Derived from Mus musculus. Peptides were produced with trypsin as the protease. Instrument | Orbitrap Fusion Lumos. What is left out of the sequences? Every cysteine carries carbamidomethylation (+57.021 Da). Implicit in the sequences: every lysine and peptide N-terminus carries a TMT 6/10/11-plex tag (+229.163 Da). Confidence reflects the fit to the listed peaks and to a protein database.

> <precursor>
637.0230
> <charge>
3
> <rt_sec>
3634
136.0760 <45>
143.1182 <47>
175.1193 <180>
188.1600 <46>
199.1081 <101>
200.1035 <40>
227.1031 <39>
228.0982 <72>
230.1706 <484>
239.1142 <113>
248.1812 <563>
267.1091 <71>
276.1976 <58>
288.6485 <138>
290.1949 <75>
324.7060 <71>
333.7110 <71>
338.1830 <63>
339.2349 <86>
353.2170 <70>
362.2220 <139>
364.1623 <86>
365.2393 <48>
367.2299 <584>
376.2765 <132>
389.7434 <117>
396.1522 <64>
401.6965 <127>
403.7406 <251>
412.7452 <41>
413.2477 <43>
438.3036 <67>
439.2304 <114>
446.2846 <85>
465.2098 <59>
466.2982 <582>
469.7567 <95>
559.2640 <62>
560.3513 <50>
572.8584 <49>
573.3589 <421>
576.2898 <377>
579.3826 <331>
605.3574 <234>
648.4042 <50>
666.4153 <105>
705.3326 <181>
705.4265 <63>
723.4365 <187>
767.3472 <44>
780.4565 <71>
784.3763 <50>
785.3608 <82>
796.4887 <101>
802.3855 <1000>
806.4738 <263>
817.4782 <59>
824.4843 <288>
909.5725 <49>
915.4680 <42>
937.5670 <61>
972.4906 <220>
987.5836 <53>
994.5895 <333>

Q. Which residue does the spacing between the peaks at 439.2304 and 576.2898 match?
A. The observed gap, 137.0594, agrees with the residue mass of histidine (H), 137.0589.

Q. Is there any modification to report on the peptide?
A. No modifications to list.

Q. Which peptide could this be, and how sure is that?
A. HVLSGTLGIPEHTYR
Confidence in the match: very high
Next best: none in contention

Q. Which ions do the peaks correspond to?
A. y1 +R 175.1193; y2 +Y 338.1830; y3 +T 439.2304; y4 +H 576.2898; y4 2+ 288.6485; y5 +E 705.3326; y6 +P 802.3855; y6 2+ 401.6965; y7 +I 915.4680; y8 +G 972.4906; b1 +H 367.2299; b2 +V 466.2982; b3 +L 579.3826; b3 2+ 290.1949; b4 +S 666.4153; b4 2+ 333.7110; b5 +G 723.4365; b5 2+ 362.2220; b6 +T 824.4843; b6 2+ 412.7452; b7 +L 937.5670; b8 +G 994.5895; y4-NH3 559.2640; y6-H2O 784.3763; y6-NH3 785.3608; b4-H2O 648.4042; b4-H2O 2+ 324.7060; b5-H2O 705.4265; b5-H2O 2+ 353.2170; b6-H2O 806.4738; b6-H2O 2+ 403.7406; a1 339.2349; a2 438.3036; a6 796.4887; a7 909.5725; int. PE-CO 199.1081; int. PE 227.1031; int. HT 239.1142; int. EH 267.1091; int. PEH 364.1623; int. PEHT 465.2098; Y immonium 136.0760; intact tag 230.1706; b6 2+ iso1 413.2477

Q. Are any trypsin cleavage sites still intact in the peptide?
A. No missed sites.

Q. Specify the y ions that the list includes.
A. y1, y2, y3, y4, y5, y6, y7 and y8.

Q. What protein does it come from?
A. Thy-1 membrane glycoprotein (Thy1, P01831), residues 62 to 76.

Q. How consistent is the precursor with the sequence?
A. By calculation the m/z is 637.0213, which means an error of +2.7 ppm.